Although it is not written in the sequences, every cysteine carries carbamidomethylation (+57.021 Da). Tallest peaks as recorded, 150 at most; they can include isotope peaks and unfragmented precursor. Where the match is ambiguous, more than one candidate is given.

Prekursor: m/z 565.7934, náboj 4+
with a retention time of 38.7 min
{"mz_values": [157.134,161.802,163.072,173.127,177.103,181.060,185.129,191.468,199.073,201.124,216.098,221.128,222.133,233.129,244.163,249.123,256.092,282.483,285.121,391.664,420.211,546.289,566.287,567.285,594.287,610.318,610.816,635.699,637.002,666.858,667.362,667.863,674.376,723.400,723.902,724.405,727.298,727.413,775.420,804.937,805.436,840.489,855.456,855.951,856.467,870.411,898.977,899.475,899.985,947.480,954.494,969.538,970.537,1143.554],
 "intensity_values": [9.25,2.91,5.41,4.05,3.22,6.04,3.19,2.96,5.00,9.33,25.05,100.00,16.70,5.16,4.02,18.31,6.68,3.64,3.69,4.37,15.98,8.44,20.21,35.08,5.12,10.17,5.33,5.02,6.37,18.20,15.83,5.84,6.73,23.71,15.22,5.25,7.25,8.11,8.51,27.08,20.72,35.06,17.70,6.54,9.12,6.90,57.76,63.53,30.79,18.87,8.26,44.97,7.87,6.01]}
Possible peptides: {"TFSQSTYLIQHQRIHSGEK": "99%"}
Theoretical neutral mass: 2259.1396 Da | Bonds covered: 9 of 18
Fragment ions:
- internal SQ, 216.098
- a2+, 221.128
- a2+ iso1, 222.133
- b2+, 249.123
- y4+, 420.211
- y9++, 546.289
- y10++, 610.318
- y10++ iso1, 610.816
- y11++, 666.858
- y11++ iso1, 667.362
- y11++ iso2, 667.863
- y12++, 723.400
- y12++ iso1, 723.902
- y12++ iso2, 724.405
- y13++, 804.937
- y13++ iso1, 805.436
- y14++, 855.456
- y14++ iso1, 855.951
- y15++, 898.977
- y15++ iso1, 899.475

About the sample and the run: The material is from Homo sapiens. enzyme=trypsin. Dissociation method: HCD.